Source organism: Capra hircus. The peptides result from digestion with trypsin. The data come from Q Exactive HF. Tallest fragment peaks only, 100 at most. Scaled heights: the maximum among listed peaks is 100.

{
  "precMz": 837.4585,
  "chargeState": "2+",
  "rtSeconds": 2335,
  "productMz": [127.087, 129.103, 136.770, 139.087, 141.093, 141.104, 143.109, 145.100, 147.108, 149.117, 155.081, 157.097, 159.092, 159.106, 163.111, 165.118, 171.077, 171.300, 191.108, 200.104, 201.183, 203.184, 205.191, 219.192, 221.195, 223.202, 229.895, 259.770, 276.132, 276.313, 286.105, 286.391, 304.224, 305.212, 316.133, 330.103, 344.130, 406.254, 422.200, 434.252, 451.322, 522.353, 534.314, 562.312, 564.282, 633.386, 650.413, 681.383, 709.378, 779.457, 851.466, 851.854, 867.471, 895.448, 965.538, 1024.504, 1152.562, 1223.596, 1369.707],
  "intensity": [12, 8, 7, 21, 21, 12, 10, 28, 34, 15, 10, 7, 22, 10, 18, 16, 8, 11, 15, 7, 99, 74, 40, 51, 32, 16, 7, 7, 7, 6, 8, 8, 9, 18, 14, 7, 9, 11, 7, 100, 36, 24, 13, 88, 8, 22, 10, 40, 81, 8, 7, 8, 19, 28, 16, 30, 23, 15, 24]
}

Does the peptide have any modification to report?
Yes, the peptide bears an iTRAQ 8-plex tag on the N-terminus and an iTRAQ 8-plex tag on K8.

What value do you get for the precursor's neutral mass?
By the relation M = (m/z − 1.00728) × 2, M is 1672.902 Da.

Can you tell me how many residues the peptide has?
Peptide length = 8 residues.

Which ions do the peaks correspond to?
{"y1 +K[iTRAQ8plex]": 451.322, "y2 +A": 522.353, "y3 +Q": 650.413, "y4 +E": 779.457, "y5 +W": 965.538, "b1 +[iTRAQ8plex]-E": 434.252, "b2 +Q": 562.312, "b3 +F": 709.378, "b4 +W": 895.448, "b5 +E": 1024.504, "b6 +Q": 1152.562, "b7 +A": 1223.596, "y3-NH3": 633.386, "a1": 406.254, "a2": 534.314, "a3": 681.383, "QA internal": 200.104, "QF internal": 276.132, "immonium W": 159.092, "cleaved tag": 305.212}

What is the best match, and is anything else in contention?
* [iTRAQ8plex]-EQFWEQAK[iTRAQ8plex], 0.99

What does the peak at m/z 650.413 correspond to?
The ion at m/z 650.413 is y3, corresponding to the last 3 residues (QAK), charge 1+.

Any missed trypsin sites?
None were missed.

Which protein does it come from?
ADF-H domain-containing protein (A0A8C2NTK4), residues 115 to 122 (not unique: other genes encoding it, 3).

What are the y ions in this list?
y1, y2, y3, y4 and y5.